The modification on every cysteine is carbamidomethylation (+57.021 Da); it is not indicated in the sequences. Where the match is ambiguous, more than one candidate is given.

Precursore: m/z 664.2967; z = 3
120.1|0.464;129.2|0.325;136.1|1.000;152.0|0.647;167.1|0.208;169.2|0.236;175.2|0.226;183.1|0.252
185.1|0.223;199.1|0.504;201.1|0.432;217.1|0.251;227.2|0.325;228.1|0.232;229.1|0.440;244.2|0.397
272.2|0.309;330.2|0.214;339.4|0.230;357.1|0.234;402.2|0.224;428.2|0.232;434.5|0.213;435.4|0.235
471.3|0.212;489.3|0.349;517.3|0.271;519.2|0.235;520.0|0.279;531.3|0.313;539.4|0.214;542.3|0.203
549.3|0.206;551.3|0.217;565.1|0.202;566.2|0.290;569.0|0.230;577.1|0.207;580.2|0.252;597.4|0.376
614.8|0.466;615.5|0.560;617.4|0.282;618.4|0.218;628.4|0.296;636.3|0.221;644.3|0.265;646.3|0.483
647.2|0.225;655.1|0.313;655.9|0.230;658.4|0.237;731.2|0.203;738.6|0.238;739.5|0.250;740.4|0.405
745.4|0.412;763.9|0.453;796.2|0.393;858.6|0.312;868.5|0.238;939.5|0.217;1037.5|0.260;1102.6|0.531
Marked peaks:
| m/z | ion |
|---|---|
| 129.2 | y1-H2O+ |
| 201.1 | a2+ |
| 229.1 | b2+ |
| 244.2 | y2+ |
| 357.1 | b3+ |
| 402.2 | y4+ |
| 428.2 | b4+ |
| 471.3 | y5-H3PO4+ |
| 489.3 | y8++ |
| 519.2 | y10-H3PO4++ |
| 542.3 | b11-H3PO4++ |
| 551.3 | y5-H2O+ |
| 628.4 | b6+ |
| 658.4 | prec-H2O+++ |
| 1037.5 | y10-H3PO4+ |
Assignment: VEQALSEVASS[Phospho]LQS[Phospho]SAPK (0.60) or VEQALSEVAS[Phospho]SLQS[Phospho]SAPK (0.25) or VEQALSEVAS[Phospho]S[Phospho]LQSSAPK (0.10)
The site of the modification is ambiguous.
Organism: Homo sapiens

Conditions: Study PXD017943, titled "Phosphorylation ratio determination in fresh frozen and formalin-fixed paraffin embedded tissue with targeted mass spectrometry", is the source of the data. Organism: Homo sapiens. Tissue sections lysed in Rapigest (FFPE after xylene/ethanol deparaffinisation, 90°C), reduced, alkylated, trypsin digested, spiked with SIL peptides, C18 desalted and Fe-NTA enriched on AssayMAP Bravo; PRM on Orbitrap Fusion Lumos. The instrument used was Orbitrap Fusion Lumos. MS2 resolution: low (0.5 m/z tolerance).